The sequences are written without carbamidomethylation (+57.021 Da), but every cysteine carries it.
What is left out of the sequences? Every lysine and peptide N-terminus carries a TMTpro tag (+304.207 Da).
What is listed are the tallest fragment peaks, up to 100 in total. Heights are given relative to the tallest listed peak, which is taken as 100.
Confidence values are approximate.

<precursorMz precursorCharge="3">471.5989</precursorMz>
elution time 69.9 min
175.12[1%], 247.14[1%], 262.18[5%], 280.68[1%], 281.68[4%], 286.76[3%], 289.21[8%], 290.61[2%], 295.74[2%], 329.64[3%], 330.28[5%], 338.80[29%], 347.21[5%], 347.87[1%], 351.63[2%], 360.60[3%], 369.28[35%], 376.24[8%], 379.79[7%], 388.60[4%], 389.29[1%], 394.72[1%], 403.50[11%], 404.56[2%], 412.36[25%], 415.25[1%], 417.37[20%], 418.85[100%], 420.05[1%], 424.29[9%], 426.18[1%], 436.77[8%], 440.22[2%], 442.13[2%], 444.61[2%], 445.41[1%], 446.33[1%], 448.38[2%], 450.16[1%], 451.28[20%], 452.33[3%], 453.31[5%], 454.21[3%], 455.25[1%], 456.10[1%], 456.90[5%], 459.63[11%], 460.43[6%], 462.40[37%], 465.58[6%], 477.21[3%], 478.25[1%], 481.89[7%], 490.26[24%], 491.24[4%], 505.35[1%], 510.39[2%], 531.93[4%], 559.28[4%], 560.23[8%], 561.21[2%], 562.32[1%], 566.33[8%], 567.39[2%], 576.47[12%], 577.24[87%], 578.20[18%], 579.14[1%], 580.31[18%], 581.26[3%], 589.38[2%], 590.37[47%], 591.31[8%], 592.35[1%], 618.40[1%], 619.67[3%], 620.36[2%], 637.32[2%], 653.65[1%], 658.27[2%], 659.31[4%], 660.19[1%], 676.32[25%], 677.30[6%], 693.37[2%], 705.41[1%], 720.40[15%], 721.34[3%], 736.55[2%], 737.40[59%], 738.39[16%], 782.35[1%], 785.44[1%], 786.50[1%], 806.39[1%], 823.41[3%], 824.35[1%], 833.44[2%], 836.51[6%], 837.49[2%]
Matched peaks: 262.18 [y(2)], 490.26 [y(4)], 577.24 [y(5)], 289.21 [y(5)(2+)], 676.32 [y(6)], 338.80 [y(6)(2+)], 823.41 [y(7)], 412.36 [y(7)(2+)], 477.21 [b(2)], 590.37 [b(3)], 737.40 [b(4)], 369.28 [b(4)(2+)], 836.51 [b(5)], 418.85 [b(5)(2+)], 462.40 [b(6)(2+)], 576.47 [b(8)(2+)], 560.23 [y(5)-17], 720.40 [b(4)-17], 478.25 [b(2) 13C], 491.24 [y(4) 13C], 561.21 [y(5)-17 13C], 578.20 [y(5) 13C], 591.31 [b(3) 13C], 677.30 [y(6) 13C], 721.34 [b(4)-17 13C], 738.39 [b(4) 13C], 824.35 [y(7) 13C], 837.49 [b(5) 13C]
Best match: ATLFVSNNSR
P(correct): 99%
Modified residues: only the fixed ones; Mass error: +0.3 ppm; Explained intensity: 69%; Cleavages seen: 6 of 9; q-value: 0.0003; Source protein: Chronophin (Pdxp, Q8VD52); Protein positions: 53-62; Taxon: Rattus norvegicus; Neutral mass: 1411.775 Da; Order not fixed by the main ion series: A1-T2, S9-R10

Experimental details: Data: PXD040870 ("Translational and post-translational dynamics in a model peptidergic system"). The sample was taken from Rattus norvegicus. Tissue lysed, trypsin digested, TMTpro 16-plex labelled and pooled; high pH reversed-phase fractionation (20 fractions) or TiO2/FeNTA phosphopeptide enrichment; nano-LC Orbitrap Fusion Lumos, SPS-MS3. Conditions of this sample: strain: Sprague Dawley; material: supraoptic nucleus (neuronal cell bodies); group: treatments mixed within TMT plex: control and 48 h water deprivation; fraction: 12. Digestion protease: trypsin. Instrument: Orbitrap Fusion Lumos, CID. MS2 resolution: low (0.5 m/z tolerance).